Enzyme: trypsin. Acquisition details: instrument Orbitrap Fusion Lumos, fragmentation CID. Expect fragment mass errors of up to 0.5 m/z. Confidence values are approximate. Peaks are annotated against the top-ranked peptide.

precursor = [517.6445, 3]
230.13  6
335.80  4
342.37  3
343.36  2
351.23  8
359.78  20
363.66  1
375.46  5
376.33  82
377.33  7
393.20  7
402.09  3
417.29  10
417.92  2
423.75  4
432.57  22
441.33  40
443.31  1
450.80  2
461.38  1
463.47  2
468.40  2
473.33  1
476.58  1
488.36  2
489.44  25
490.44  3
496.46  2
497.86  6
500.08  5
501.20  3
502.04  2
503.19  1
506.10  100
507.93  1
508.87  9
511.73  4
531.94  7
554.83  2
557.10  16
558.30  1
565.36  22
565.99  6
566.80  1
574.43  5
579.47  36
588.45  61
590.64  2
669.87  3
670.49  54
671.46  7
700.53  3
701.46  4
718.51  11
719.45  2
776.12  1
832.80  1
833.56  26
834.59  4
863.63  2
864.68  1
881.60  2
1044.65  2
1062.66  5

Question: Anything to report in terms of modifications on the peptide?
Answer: Yep: a TMT 6/10/11-plex tag on the N-terminus, a TMT 6/10/11-plex tag on K2 and a TMT 6/10/11-plex tag on K7.

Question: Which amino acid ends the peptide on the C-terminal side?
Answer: K, lysine.

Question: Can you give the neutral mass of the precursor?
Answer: Computed: 1549.912 Da. Method: (m/z − 1.00728) × 3.

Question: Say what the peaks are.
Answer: y1 = 376.33; y2 = 489.44; b5 = 1062.66; b5^2 = 531.94; b6^2 = 588.45; b5-H2O = 1044.65; b6-H2O^2 = 579.47; y4^2 or b2^2 = 359.78; y5^2 or b3^2 = 417.29; y4 or b2 = 718.51; y5 or b3 = 833.56; y1 13C = 377.33; y2 13C = 490.44

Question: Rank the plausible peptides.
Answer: {"(tmt)-MK(tmt)DNDIK(tmt)": "85%"}

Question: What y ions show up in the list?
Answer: y1 and y2.

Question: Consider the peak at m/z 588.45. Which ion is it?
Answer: The ion observed at m/z 588.45 is b6^2. It represents the first 6 residues (MKDNDI), charge 2+.